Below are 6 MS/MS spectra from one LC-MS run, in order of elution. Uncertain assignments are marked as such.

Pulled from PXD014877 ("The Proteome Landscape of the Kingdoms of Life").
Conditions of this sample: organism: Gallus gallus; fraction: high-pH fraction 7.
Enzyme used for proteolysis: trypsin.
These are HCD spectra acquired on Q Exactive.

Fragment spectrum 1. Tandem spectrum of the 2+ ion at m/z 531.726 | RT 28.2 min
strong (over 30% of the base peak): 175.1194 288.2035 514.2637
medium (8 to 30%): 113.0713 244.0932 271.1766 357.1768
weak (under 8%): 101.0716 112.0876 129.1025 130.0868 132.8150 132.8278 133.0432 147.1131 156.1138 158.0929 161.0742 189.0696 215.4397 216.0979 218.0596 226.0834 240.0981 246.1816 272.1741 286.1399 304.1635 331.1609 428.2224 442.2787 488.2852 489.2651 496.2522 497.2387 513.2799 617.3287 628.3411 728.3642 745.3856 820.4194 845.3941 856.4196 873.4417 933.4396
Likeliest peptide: C(cam)GGC(cam)GEAPVR
How sure: tentative, 50%
Labelled peaks: {"175.1194": "y1", "442.2787": "y4", "628.3411": "y6", "845.3941": "y8", "218.0596": "b2", "158.0929": "y1-NH3", "133.0432": "a1", "112.0876": "imm R-NH3"}
Apparently also in the isolation window: GMQQENNLK [z=2] - y1 147.1131, b2 189.0696, y4 488.2852, y5 617.3287, y6 745.3856, y7 873.4417

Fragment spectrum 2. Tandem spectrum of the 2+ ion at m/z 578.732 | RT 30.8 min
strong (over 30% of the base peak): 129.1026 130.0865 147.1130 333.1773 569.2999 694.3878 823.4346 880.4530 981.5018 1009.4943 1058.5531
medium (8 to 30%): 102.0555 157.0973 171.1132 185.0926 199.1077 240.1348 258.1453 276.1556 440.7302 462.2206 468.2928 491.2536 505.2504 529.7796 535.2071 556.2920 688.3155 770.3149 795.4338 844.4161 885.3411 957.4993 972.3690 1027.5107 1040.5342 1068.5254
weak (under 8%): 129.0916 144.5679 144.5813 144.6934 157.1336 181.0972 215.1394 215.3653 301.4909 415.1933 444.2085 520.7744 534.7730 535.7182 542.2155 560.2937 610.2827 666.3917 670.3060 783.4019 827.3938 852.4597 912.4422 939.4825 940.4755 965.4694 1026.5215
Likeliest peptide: SPSDC(cam)SNFDK
How sure: good, 90%
Monoisotopic mass: 1155.4503 Da
Share of listed intensity explained: 27%
Backbone bonds with an ion: 5 of 9
Labelled peaks: {"147.1130": "y1", "610.2827": "y5", "770.3149": "y6", "885.3411": "y7", "972.3690": "y8", "185.0926": "b2", "129.1026": "y1-H2O", "130.0865": "y1-NH3", "157.0973": "a2"}

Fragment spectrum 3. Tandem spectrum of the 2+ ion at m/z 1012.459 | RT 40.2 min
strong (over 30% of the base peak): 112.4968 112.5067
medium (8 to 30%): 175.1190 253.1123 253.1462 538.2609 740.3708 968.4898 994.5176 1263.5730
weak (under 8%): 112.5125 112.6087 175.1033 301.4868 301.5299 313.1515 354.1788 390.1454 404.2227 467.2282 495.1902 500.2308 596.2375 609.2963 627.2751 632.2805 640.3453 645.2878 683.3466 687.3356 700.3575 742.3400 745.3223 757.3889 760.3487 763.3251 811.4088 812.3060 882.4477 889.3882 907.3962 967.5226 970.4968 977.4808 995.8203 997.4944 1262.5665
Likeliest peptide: no peptide assigned

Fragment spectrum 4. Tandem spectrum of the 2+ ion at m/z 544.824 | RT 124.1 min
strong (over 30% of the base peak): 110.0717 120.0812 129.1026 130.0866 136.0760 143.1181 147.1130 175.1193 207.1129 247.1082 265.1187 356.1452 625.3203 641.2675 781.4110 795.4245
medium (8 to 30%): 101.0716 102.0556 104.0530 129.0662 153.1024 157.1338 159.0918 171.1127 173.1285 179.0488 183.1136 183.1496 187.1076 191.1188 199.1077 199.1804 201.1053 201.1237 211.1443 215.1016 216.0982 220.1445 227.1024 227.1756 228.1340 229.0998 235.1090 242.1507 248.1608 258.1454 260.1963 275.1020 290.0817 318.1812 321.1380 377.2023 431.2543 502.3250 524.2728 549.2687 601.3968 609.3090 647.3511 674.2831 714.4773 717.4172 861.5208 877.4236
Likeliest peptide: INM(ox)LVIELK
How sure: good, 85%
Monoisotopic mass: 1087.6311 Da
Share of listed intensity explained: 18%
Backbone bonds with an ion: 6 of 8
Labelled peaks: {"147.1130": "y1", "260.1963": "y2", "502.3250": "y4", "601.3968": "y5", "714.4773": "y6", "861.5208": "y7", "431.2543": "y7 2+", "228.1340": "b2", "129.1026": "y1-H2O", "130.0866": "y1-NH3", "102.0556": "imm E", "104.0530": "imm M"}

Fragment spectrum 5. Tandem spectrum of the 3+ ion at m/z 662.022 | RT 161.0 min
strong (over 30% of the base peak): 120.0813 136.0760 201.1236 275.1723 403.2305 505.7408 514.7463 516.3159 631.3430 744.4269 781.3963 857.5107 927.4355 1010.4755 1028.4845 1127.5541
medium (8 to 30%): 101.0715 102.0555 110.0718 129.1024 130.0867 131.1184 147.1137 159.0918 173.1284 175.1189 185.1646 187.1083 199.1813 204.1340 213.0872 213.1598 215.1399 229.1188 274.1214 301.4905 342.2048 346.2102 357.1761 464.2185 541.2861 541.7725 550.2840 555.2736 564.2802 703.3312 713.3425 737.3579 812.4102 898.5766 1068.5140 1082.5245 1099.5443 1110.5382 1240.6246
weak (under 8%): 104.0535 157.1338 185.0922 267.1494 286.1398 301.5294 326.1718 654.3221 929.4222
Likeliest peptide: unknown

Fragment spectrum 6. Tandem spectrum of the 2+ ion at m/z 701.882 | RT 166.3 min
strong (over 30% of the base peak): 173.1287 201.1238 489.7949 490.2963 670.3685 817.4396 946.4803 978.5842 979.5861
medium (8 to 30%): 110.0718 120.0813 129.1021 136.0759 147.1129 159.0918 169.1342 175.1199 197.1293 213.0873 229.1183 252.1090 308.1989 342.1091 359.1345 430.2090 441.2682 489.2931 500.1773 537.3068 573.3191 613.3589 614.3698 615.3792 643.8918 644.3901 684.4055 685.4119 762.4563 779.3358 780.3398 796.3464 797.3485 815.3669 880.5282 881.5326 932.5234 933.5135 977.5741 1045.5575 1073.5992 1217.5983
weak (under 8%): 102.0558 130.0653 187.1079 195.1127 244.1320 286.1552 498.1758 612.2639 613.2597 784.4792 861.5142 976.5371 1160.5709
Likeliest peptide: no confident match
A peptide near this m/z would explain some peaks: WGDVEFPPPFGR [z=2] - y1 175.1199, b3 359.1345, y6 670.3685, y7 817.4396, y8 946.4803, y10 1160.5709, y11 1217.5983